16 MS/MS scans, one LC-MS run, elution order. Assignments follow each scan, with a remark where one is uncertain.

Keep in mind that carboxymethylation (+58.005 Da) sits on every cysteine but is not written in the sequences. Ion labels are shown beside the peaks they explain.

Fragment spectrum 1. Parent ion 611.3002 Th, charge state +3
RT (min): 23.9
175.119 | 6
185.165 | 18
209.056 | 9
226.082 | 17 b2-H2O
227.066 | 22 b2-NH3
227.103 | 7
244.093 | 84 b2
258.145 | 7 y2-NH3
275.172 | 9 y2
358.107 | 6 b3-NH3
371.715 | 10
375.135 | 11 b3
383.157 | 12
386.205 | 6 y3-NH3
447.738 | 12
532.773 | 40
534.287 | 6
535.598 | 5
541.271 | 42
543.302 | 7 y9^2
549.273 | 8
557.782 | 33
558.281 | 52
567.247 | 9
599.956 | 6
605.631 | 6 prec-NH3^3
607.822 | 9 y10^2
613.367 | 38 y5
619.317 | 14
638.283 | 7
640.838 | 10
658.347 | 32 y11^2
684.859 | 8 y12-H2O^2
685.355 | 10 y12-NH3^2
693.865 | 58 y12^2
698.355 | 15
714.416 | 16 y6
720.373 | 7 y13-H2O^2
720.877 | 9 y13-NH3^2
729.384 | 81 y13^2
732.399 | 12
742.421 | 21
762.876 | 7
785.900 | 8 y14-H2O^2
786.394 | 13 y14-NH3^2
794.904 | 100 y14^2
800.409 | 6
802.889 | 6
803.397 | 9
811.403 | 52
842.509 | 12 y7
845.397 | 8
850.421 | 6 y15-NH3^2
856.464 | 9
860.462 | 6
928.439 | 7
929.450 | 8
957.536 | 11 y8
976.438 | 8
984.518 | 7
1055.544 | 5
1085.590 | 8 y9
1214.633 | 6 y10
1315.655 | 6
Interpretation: DQMAATEQDKTPLQQK [confident]

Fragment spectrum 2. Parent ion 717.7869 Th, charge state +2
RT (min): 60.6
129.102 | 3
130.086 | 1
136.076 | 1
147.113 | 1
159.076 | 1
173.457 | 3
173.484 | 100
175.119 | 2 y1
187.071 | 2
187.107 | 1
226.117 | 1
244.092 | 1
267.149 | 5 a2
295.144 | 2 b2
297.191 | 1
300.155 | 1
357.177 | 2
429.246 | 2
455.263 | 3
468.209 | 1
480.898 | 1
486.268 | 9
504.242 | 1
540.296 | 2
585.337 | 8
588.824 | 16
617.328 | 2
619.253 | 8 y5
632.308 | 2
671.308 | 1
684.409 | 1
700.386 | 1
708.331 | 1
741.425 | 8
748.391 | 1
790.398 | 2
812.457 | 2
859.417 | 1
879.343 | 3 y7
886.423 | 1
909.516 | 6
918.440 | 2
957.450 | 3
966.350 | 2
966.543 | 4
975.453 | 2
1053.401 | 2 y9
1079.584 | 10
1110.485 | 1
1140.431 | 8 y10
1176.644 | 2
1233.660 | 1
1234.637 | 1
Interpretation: FFSSSCVPCADR [fairly confident]

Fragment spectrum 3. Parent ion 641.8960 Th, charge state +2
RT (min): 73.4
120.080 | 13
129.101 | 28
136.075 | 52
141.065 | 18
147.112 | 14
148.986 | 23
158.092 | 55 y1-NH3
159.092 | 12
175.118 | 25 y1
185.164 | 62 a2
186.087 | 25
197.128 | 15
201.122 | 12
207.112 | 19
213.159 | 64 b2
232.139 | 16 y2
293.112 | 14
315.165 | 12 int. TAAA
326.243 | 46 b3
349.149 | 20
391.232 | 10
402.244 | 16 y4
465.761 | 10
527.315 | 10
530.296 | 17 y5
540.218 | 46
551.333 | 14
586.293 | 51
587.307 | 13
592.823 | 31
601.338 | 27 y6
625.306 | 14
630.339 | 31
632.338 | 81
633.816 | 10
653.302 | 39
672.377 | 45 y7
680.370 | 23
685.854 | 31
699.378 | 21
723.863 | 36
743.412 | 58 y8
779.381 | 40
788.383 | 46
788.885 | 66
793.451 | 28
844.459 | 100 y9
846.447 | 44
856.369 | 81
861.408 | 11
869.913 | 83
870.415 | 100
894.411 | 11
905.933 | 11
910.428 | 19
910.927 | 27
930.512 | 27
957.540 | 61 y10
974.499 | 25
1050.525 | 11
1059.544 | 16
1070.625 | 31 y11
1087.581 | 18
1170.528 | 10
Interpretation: VIILTAAAQGIGR [confident]
Another precursor seems to contribute: VPLQFLPNEAR, charge 2, m/z 642.36; its peaks: b2 197.128, y5 586.293, y6 699.378, y7 846.447, y8 974.499, y9 1087.581

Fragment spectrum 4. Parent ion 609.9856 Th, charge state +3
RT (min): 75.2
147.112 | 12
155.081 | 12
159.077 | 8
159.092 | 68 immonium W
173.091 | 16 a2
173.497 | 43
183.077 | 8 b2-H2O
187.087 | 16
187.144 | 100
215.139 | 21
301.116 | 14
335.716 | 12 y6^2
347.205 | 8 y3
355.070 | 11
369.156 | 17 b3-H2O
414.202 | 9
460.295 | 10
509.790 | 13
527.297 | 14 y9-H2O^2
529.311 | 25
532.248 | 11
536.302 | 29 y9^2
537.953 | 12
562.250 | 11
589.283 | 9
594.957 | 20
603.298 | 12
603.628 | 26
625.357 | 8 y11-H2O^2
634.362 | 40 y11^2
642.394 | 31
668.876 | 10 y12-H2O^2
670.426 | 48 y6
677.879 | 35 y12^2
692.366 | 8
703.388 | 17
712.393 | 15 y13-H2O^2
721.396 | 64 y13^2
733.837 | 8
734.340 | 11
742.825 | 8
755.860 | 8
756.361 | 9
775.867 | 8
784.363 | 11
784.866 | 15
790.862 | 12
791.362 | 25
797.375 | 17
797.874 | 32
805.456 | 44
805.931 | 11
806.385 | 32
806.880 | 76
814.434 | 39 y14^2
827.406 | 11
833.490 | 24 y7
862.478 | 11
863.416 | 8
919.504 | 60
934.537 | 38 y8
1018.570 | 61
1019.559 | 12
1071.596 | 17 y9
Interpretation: EAWSSPVHTYPLLATR [confident]

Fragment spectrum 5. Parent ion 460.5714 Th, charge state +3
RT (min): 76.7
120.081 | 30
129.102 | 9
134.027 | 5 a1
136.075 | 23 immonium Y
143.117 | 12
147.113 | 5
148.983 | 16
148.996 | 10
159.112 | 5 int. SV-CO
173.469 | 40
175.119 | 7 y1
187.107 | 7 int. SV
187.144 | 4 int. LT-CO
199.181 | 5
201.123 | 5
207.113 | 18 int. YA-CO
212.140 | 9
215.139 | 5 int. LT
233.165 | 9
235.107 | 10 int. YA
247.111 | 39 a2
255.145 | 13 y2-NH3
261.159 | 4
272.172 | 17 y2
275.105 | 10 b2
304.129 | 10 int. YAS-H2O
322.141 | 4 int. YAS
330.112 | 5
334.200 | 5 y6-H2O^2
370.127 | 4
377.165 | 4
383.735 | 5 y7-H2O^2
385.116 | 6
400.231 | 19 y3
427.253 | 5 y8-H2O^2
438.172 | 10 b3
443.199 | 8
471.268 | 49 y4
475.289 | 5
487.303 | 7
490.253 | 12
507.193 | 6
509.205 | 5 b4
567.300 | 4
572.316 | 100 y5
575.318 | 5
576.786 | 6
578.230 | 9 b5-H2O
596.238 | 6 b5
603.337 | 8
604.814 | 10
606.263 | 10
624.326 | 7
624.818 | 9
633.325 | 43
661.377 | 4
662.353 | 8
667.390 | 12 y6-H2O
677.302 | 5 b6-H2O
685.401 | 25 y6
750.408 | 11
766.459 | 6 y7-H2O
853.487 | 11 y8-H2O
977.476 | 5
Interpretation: CLYASVLTAQPR [confident]

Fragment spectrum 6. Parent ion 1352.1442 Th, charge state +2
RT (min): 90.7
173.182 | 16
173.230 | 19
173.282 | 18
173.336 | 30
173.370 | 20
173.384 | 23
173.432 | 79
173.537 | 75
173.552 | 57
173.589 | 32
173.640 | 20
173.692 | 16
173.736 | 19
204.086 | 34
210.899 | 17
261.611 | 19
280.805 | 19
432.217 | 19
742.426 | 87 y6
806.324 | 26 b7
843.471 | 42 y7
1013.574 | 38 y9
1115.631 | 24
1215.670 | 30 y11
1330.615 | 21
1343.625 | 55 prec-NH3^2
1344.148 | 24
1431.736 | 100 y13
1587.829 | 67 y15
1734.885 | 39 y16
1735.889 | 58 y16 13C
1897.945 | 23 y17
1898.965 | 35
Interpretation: TTEECLAYFGVSETTGLTPDQVKR [fairly confident]

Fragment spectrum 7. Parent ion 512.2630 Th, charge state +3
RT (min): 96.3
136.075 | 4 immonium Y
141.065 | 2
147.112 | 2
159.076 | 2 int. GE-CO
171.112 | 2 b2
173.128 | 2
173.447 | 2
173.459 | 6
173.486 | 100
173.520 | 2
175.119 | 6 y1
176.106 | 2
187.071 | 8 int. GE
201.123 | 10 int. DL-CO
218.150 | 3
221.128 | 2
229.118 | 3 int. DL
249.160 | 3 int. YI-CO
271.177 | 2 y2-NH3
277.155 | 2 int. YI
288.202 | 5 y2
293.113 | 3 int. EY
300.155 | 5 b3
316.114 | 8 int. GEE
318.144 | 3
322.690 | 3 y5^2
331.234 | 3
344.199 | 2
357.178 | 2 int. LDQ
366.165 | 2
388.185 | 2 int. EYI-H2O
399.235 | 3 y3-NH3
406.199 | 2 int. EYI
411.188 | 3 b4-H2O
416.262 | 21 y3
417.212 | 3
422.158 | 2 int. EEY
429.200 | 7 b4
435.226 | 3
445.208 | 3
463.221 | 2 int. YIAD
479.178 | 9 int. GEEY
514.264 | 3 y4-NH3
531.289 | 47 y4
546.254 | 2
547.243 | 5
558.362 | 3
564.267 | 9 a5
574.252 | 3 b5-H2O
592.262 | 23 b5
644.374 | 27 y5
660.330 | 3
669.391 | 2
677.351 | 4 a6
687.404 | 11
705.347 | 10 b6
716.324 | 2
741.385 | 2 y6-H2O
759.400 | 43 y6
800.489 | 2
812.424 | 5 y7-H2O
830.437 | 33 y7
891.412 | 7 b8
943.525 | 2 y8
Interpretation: IGEEYIADLDQLR [confident]

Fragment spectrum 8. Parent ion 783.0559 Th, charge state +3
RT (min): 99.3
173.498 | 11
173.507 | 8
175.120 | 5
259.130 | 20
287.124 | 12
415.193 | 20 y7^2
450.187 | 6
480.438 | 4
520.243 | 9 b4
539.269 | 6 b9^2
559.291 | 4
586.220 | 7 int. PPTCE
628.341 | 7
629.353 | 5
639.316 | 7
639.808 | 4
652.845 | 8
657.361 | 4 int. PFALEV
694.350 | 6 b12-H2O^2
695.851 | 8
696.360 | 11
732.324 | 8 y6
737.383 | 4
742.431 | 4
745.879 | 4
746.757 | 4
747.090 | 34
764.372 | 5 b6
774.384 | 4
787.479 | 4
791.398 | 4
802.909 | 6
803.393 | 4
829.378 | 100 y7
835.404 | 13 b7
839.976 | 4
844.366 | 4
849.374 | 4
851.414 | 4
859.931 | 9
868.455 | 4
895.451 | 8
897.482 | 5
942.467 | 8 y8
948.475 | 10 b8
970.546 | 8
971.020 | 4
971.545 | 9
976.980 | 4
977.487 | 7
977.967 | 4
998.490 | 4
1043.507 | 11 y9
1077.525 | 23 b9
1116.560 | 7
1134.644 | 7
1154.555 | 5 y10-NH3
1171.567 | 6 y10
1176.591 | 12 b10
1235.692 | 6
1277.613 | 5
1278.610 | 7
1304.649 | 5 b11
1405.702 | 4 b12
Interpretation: KEDFPFALEVQTLPPTCEPK [confident]

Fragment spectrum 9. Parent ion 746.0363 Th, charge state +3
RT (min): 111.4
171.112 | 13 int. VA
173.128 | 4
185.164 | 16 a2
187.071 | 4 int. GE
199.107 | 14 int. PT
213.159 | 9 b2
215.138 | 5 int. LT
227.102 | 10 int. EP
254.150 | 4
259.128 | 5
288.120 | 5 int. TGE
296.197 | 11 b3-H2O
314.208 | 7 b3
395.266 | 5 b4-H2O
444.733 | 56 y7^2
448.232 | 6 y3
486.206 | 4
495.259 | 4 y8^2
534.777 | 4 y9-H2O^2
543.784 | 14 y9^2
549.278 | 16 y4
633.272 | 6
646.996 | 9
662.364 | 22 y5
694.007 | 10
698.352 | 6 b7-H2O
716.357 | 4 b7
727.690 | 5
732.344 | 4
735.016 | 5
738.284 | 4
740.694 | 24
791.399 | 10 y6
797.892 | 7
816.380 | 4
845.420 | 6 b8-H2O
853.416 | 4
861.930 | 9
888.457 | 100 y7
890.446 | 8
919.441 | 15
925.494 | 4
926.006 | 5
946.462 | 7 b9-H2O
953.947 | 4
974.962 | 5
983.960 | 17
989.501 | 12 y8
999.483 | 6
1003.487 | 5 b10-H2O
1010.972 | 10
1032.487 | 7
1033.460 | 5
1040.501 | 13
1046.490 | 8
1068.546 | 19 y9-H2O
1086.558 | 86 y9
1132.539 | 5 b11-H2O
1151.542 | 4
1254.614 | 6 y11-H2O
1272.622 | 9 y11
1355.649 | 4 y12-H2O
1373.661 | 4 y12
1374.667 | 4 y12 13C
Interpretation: VLTVACAFTGEPTPEITWSR [confident]

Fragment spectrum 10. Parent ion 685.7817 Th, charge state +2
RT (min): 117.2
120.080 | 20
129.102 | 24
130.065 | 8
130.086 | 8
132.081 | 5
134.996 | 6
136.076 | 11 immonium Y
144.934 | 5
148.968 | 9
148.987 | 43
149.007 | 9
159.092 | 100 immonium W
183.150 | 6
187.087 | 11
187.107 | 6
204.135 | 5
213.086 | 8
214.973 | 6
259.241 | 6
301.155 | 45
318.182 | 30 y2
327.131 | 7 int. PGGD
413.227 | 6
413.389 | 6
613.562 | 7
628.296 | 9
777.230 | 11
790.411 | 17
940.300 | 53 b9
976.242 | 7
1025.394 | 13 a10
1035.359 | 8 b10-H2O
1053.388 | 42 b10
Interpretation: YPGGDCSSDIWL [tentative]

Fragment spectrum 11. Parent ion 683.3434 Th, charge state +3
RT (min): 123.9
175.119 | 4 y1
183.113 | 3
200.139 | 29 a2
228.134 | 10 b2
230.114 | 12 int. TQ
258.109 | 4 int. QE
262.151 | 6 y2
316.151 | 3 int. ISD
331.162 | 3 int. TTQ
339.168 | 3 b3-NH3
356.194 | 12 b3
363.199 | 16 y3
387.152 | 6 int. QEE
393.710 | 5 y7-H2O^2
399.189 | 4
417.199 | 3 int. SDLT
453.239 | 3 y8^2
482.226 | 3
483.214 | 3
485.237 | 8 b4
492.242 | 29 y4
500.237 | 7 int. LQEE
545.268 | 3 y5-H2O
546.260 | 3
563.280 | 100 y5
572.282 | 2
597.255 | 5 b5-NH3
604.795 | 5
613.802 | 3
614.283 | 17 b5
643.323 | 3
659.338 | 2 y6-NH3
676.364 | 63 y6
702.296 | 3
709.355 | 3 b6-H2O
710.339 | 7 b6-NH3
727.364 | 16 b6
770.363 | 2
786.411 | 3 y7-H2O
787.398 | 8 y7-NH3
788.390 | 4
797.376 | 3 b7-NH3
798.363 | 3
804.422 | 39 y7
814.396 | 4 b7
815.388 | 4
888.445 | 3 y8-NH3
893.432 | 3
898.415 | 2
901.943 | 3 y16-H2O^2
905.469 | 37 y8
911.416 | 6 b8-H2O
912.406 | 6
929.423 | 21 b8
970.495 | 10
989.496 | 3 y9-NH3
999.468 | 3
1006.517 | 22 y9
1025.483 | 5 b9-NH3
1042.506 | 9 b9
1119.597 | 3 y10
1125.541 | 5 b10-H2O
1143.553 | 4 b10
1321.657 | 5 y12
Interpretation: NLQEEISDLTTQIAETSR [confident]

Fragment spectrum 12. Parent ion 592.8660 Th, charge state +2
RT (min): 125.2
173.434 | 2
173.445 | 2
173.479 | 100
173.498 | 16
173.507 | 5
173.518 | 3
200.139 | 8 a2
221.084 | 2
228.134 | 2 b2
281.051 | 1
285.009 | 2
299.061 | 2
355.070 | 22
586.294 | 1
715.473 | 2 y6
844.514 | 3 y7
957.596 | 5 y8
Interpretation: NILETLLQIK [fairly confident]

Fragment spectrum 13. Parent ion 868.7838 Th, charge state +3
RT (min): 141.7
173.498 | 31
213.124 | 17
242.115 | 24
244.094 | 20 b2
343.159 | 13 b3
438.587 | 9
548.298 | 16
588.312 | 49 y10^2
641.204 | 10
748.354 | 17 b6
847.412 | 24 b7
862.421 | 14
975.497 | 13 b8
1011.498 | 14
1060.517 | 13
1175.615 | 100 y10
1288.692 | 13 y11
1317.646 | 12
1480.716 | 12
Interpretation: DQVEYLVQQNVIPPFCNLLSVK [fairly confident]

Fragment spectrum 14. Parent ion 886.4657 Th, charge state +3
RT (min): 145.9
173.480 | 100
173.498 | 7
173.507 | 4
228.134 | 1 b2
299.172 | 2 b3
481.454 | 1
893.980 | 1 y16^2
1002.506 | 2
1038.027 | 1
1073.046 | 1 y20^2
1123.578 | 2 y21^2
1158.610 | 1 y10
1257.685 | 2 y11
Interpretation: INALTAASEAACLIVSVDETIKNPR [fairly confident]

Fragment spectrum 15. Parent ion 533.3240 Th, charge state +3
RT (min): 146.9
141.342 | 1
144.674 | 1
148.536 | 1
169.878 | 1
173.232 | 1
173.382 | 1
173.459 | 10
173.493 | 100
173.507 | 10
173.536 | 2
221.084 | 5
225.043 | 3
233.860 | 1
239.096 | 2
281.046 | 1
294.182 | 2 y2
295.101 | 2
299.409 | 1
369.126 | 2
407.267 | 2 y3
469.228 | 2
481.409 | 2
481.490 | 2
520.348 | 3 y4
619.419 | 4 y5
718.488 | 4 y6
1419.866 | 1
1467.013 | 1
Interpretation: VLQPLEEAVVIIFK [fairly confident]

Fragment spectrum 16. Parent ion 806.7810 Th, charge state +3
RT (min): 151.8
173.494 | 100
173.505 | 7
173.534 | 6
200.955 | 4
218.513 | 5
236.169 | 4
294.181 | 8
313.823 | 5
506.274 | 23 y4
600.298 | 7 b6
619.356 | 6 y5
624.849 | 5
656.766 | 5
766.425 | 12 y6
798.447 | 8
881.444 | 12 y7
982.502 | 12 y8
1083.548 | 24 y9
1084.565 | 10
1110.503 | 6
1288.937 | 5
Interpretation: ESGQVVVVLPLTITTDFIPSFR [fairly confident]

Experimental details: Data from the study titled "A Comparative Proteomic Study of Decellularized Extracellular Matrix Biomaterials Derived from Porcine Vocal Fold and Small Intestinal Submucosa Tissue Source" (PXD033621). In terms of species, the sample is from Sus scrofa. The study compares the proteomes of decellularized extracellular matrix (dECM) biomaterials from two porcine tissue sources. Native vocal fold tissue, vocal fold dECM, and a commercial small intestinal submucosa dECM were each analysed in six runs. Conditions of this sample: material: vocal fold; treatment: native (not decellularized). The peptides result from digestion with trypsin. What were the spectra measured on? Orbitrap Fusion.